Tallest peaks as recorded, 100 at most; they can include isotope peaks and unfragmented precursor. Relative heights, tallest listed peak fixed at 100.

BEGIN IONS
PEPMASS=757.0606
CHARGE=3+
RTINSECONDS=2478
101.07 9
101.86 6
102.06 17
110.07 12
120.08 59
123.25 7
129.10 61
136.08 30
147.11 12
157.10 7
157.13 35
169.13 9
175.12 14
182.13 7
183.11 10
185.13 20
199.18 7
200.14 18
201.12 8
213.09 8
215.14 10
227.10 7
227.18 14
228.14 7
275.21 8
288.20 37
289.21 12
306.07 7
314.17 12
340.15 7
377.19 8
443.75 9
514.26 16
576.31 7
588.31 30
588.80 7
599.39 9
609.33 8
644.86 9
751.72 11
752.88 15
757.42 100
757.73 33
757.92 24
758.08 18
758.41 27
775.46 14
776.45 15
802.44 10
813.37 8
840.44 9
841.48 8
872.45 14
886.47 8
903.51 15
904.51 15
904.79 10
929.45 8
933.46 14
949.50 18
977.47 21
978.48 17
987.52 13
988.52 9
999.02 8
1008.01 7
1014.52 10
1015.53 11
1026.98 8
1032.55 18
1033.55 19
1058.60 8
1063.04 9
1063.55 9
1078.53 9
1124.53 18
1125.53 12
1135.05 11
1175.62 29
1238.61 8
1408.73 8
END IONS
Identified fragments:
imm Q	101.07
imm E	102.06
imm F	120.08
y1-H2O	129.10
y1	147.11
y2	275.21
y7-NH3^2+	443.75
y6	775.46
b13^2+	813.37
y7-NH3	886.47
y7	903.51
y7 iso1	904.51
y15-H2O^2+	933.46
b8	977.47
b8 iso1	978.48
y8-H2O	1014.52
y8-NH3	1015.53
y8	1032.55
y8 iso1	1033.55
b9	1124.53
b9 iso1	1125.53
Possible identities:
1) KQEFSLEDFLEQMQQLKK (prob. 90%)
Formula: C101H161N25O32S | Theoretical neutral mass: 2268.1460 Da | Mass error: +6.1 ppm | Share of listed intensity explained: 30% | Species: Acididesulfobacillus acetoxydans | Neutral mass: 2268.160 Da | Residues whose order the peaks leave open: K1-D8, Q14-L16

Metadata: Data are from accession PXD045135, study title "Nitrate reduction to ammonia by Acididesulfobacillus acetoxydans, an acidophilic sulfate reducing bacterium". Taxon: Acididesulfobacillus acetoxydans. Recorded for this sample: strain: DSM 29876; material: cells; medium: anoxic basal medium with glycerol and yeast extract; time: mid-exponential phase; treatment: nitrate as electron acceptor (20 mM nitrate). Cleavage enzyme: trypsin. MS instrument: Orbitrap Exploris 480 | fragmentation: HCD.